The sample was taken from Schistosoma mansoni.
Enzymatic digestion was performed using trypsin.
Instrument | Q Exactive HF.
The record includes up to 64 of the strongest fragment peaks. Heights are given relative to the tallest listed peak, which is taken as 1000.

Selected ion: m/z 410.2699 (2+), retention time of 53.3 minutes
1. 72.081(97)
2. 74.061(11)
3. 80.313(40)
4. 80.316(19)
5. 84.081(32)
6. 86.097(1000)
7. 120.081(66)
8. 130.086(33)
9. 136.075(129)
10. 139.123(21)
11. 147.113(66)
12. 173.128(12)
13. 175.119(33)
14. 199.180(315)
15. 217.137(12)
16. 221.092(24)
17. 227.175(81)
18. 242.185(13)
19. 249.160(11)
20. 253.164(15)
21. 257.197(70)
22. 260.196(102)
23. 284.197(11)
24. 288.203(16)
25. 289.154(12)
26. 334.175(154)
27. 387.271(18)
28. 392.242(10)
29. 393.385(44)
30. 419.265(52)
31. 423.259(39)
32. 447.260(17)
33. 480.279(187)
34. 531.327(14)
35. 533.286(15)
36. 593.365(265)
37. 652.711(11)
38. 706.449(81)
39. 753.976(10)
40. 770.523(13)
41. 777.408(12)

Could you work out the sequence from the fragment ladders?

The precursor m/z of 410.2699 at charge 2+ translates to a neutral mass of 818.525 Da.

y ions read from the C-terminal end; the starting point is water plus a proton (19.018):
y1 147.113: +128.095 = K
y2 260.196: +113.083 = L/I
y3 423.259: +163.063 = Y
y4 480.279: +57.020 = G
y5 593.365: +113.086 = L/I
y6 706.449: +113.084 = L/I
From the last y ion up to MH+: 113.08 = L/I

Assigned peptide LLIGYLK, theoretical mass 818.527 Da. The masses do not tell L from I, so that choice is not read from the ladders.

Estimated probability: 0.99
Labelled peaks: {"immonium K-NH3": 84.081, "immonium L/I": 86.097, "y(1)-NH3": 130.086, "immonium Y": 136.075, "y(1)": 147.113, "a(2)": 199.180, "int. GY": 221.092, "b(2)": 227.175, "y(2)-H2O": 242.185, "y(2)": 260.196, "int. LIG": 284.197, "int. IGY": 334.175, "y(3)": 423.259, "int. LIGY": 447.260, "y(4)": 480.279, "y(5)": 593.365, "y(6)": 706.449}